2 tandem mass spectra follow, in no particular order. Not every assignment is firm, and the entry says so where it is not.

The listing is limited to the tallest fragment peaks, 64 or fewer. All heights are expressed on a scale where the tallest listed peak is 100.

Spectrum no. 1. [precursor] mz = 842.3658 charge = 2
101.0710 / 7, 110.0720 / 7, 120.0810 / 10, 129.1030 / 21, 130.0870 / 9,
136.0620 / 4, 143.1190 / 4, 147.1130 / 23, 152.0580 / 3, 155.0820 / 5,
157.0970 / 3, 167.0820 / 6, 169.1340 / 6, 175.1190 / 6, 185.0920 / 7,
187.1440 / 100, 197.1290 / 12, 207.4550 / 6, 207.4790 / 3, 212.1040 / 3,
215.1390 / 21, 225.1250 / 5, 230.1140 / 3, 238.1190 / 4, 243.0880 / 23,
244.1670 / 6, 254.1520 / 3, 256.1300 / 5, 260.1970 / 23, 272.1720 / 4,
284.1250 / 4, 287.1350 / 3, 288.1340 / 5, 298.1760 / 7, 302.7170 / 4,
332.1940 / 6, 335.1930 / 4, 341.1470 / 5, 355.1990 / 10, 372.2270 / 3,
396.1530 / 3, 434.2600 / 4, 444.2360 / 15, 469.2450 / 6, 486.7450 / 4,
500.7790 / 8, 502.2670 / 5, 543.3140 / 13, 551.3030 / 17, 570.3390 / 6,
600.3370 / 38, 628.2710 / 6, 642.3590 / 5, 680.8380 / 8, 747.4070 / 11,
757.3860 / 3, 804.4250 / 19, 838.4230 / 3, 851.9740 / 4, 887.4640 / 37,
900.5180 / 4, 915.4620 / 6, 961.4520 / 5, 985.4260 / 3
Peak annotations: none
Hits: not identified

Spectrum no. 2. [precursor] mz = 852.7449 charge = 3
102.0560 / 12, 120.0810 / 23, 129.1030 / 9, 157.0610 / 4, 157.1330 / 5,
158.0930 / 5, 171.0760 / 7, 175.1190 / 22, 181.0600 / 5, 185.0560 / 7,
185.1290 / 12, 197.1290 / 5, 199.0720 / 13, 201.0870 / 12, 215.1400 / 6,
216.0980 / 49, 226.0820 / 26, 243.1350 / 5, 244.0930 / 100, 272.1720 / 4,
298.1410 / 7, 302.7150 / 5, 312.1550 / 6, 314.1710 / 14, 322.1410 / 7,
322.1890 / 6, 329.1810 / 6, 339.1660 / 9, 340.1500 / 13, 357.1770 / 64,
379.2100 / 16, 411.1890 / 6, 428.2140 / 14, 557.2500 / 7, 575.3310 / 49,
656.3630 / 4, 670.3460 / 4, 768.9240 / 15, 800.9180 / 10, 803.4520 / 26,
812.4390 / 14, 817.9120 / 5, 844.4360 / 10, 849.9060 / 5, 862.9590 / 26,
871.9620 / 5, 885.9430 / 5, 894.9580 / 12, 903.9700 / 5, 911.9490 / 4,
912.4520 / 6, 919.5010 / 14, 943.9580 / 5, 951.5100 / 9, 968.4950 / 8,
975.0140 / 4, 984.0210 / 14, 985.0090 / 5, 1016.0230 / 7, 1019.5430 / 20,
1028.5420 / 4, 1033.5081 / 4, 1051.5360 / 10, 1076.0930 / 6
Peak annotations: [(175.1190, "y1 +R"), (322.1890, "y2 +F"), (379.2100, "y3 +G"), (575.3310, "y5 +PV"), (849.9060, "y15(2+)"), (244.0930, "b2 +NE"), (357.1770, "b3 +L"), (428.2140, "b4 +A"), (670.3460, "b6 +EL"), (158.0930, "y1-NH3"), (800.9180, "y15-H3PO4(2+)"), (817.9120, "y15-CH4SO(2+)"), (844.4360, "y16-H3PO4(2+)"), (894.9580, "y17-H3PO4(2+)"), (1016.0230, "y19-H3PO4(2+)"), (1051.5360, "y20-H3PO4(2+)"), (226.0820, "b2-H2O"), (339.1660, "b3-H2O"), (340.1500, "b3-NH3"), (411.1890, "b4-NH3"), (216.0980, "a2"), (329.1810, "a3"), (157.1330, "int LA-CO"), (185.1290, "int LA"), (197.1290, "int PV"), (201.0870, "int AE"), (215.1400, "int LT"), (243.1350, "int EL"), (314.1710, "int ELA"), (102.0560, "immonium E"), (120.0810, "immonium F")]
Hits:
  NELAELTSPTLTRPGSM(ox)S(ph)PVGFR	moderate
  NELAELTSPTLTRPGS(ph)M(ox)SPVGFR	very low
  NELAELTSPTLT(ph)RPGSM(ox)SPVGFR	very low
These differ only in where the modification sits.
Species: Neurospora crassa

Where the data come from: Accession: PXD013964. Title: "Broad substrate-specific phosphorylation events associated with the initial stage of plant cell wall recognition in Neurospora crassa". The material is from Neurospora crassa. Sample details: strain: FGSC 2489; genotype: wild type; medium: Vogel's salts, pre-grown on 2% sucrose; treatment: D-xylose; dose: 2 mM; time: 2 minute; extract: IMAC phosphopeptide enrichment. Proteins were subjected to digestion with trypsin. Source instrument: Q Exactive.